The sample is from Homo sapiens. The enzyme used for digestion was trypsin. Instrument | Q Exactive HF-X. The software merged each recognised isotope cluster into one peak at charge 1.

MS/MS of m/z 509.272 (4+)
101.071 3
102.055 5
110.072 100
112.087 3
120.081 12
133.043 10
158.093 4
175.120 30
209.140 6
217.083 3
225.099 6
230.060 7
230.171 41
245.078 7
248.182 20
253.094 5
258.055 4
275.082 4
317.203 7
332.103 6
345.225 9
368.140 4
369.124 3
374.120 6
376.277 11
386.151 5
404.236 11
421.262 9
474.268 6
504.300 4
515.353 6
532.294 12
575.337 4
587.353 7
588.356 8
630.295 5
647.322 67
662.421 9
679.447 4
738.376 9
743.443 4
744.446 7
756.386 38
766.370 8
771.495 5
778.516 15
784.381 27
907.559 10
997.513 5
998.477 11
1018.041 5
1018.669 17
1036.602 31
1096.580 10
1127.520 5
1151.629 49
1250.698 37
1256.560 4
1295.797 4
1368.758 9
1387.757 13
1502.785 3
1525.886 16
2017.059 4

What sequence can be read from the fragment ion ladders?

Precursor: m/z 509.272; charge: 4+; neutral mass: 2033.059 Da.

y ions in order from the C-terminus, measured from water plus a proton (19.018):
y1 175.120: +156.102 = R
y3 679.447: +504.327 = possibly F + K(+229.16) (order not shown)
y4 778.516: +99.069 = V
y5 907.559: +129.043 = E
y6 1036.602: +129.043 = E
y7 1151.629: +115.027 = D
y8 1250.698: +99.069 = V
y9 1387.757: +137.059 = H
y10 1502.785: +115.028 = D
Intact peptide (MH+) less the final y ion: 531.28 = a gap that this step does not resolve

The b ions, taken from the N-terminus, build up from a proton (1.007):
b1 317.203: +316.196 = S with the terminal +229.16
b2 404.236: +87.033 = S
b3 532.294: +128.058 = Q
b4 647.322: +115.028 = D
b5 784.381: +137.059 = H
b7 998.477: +214.096 = possibly D + V (order not shown)
b8 1127.520: +129.043 = E
b9 1256.560: +129.040 = E

From these steps alone: [+229.1629]-SSQDHVDEEV[504.327 Da]R.

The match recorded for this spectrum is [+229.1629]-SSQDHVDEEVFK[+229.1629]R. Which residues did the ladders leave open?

FK[+229.1629] accounts for the 504.327 gap (calc. 504.326).
Its calculated mass is 2033.058 Da, and the precursor gives 2033.059.

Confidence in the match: very high, 99%
Ion assignments:
101.07 Q immonium
102.06 E immonium
110.07 H immonium
112.09 R-NH3 immonium
120.08 F immonium
158.09 y1-NH3
175.12 y1
217.08 internal-DE-CO
225.10 internal-DH-CO
230.17 whole tag
245.08 internal-DE
253.09 internal-DH
317.20 b1
374.12 internal-DEE
404.24 b2
504.30 a3
515.35 y2-NH3
532.29 b3
630.30 b4-NH3
647.32 b4
662.42 y3-NH3
679.45 y3
756.39 a5
766.37 b5-H2O
778.52 y4
784.38 b5
907.56 y5
998.48 b7
1036.60 y6
1127.52 b8
1151.63 y7
1250.70 y8
1256.56 b9
1387.76 y9
1502.79 y10